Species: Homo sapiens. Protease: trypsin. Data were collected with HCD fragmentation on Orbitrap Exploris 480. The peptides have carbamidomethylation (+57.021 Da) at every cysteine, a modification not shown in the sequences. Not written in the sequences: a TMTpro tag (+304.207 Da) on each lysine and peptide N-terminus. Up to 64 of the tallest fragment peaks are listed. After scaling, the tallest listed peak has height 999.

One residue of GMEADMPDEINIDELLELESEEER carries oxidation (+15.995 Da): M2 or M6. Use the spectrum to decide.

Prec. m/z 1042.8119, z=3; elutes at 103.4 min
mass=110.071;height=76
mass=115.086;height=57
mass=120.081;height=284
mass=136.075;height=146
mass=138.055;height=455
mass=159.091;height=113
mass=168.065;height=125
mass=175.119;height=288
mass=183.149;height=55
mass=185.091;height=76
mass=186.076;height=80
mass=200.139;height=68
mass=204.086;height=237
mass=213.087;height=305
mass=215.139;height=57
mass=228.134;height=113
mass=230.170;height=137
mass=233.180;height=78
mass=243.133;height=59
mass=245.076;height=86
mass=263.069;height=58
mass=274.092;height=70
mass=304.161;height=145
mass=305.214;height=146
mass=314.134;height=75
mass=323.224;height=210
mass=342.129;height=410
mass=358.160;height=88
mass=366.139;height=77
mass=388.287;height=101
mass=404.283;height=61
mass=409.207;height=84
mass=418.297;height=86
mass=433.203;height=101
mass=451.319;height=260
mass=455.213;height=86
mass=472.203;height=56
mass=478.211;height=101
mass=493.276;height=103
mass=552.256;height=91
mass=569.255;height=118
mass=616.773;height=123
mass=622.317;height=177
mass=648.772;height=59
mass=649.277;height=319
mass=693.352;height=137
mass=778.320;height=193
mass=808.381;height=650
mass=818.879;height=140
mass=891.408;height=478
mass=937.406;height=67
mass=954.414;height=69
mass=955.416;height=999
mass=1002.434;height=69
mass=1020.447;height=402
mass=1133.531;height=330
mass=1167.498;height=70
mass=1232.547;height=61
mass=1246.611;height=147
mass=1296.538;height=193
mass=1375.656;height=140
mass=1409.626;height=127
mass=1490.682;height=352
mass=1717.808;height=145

M6 bears the modification, and the peptide is GMEADM[Oxidation]PDEINIDELLELESEEER. Supporting ion data: b3 at 622.317, b4 at 693.352 and b5 at 808.381. Fit: M6, not M2.

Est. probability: 0.99
Assignments: 175.119 y1, 304.161 y2, 433.203 y3, 649.277 y5, 778.320 y6, 891.408 y7, 1020.447 y8, 1133.531 y9, 1246.611 y10, 1375.656 y11, 1490.682 y12, 1717.808 y14, 493.276 b2, 622.317 b3, 693.352 b4, 808.381 b5, 955.416 b6, 1167.498 b8, 1296.538 b9, 1409.626 b10, 1002.434 y8-H2O, 937.406 b6-H2O, 1232.547 b9-CH4SO, 185.091 int. PD-CO, 200.139 int. IN-CO, 213.087 int. PD, 215.139 int. EI-CO, 228.134 int. IN, 243.133 int. EI, 245.076 int. DE, 263.069 int. DM[Oxidation], 342.129 int. PDE, 358.160 int. DEI, 455.213 int. PDEI, 472.203 int. DEIN, 569.255 int. PDEIN, 305.214 intact tag